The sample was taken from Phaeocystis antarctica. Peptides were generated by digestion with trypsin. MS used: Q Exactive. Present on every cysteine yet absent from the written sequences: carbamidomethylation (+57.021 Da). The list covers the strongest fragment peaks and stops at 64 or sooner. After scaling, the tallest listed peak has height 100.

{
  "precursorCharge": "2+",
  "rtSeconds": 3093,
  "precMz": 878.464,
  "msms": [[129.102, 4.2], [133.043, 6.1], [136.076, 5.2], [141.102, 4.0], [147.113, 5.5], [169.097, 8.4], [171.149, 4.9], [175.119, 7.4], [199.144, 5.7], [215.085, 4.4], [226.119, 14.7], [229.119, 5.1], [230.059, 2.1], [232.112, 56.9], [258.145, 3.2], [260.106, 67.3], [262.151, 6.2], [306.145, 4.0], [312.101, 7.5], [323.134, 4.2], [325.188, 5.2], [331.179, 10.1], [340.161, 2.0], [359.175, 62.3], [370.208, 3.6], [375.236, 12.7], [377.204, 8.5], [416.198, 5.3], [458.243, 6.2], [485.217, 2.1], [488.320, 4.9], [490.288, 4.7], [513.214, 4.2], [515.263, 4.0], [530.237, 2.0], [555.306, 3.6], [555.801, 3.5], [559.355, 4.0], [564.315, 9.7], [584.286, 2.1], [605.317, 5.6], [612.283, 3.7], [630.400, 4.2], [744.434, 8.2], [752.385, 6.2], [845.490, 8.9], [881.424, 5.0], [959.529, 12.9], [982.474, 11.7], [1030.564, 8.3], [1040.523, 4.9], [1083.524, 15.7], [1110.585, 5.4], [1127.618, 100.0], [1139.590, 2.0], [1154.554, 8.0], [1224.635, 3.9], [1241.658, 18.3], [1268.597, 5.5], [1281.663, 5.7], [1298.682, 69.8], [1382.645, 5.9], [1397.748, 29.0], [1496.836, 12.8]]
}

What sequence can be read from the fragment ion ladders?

Precursor neutral mass is 1754.913 Da (m/z 878.464, charge state 2+).

Series: y; read from: C-terminus; start: water plus a proton (19.018):
y1 175.119: +156.101 = R
y2 262.151: +87.032 = S
y3 375.236: +113.085 = L/I
y4 488.320: +113.084 = L/I
y5 559.355: +71.035 = A
y6 630.400: +71.045 = A
y7 744.434: +114.034 = N
y8 845.490: +101.056 = T
y9 959.529: +114.039 = N
y10 1030.564: +71.035 = A
y11 1127.618: +97.054 = P
y12 1241.658: +114.040 = N
y13 1298.682: +57.024 = G
y14 1397.748: +99.066 = V
Delta mass, final y ion to intact peptide (MH+): 358.17 = unidentified residues

Reading from the N-terminal end, the b series starts at a proton (1.007):
b2 260.106: +259.099 = a gap (could be C(+57.02) + V, or M + Q, in either order)
b3 359.175: +99.069 = V
b4 458.243: +99.068 = V
b5 515.263: +57.020 = G
b(n) 1268.597: +753.334 = unidentified residues

These steps get as far as {259.099}VVGNPANTNAALLSR, leaving the gaps open. Mass does not tell L from I, so L stands for either.

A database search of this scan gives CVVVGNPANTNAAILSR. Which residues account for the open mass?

259.099 = C[Carbamidomethyl]V (calculated 259.099)
Peptide mass: 1754.910 Da (calculated).

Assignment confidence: confident
Peak annotations: 1127.618 -> y11; 1298.682 -> y13; 260.106 -> b2; 359.175 -> b3; 232.112 -> a2; 1397.748 -> y14; 1241.658 -> y12; 959.529 -> y9; 375.236 -> y3; 331.179 -> a3; 564.315 -> y11²⁺; 845.490 -> y8; 169.097 -> internal PA; 1030.564 -> y10; 744.434 -> y7; 175.119 -> y1; 262.151 -> y2; 458.243 -> b4; 133.043 -> a1; 1281.663 -> y13-NH3; 199.144 -> internal VV; 1268.597 -> b13; 1110.585 -> y11-NH3; 171.149 -> internal VV-CO; 488.320 -> y4; 630.400 -> y6; 515.263 -> b5; 141.102 -> internal PA-CO; 559.355 -> y5; 1224.635 -> y12-NH3; 612.283 -> b6-NH3; 370.208 -> internal VVGN; 555.306 -> y11-H2O²⁺; 555.801 -> y11-NH3²⁺; 340.161 -> internal GNPA
Likely also present: GSVENNATTEFDLTEK [z=2] - 147.113 -> y1; 377.204 -> y3; 490.288 -> y4; 605.317 -> y5; 752.385 -> y6; 881.424 -> y7; 982.474 -> y8; 1083.524 -> y9; 1154.554 -> y10; 1382.645 -> y12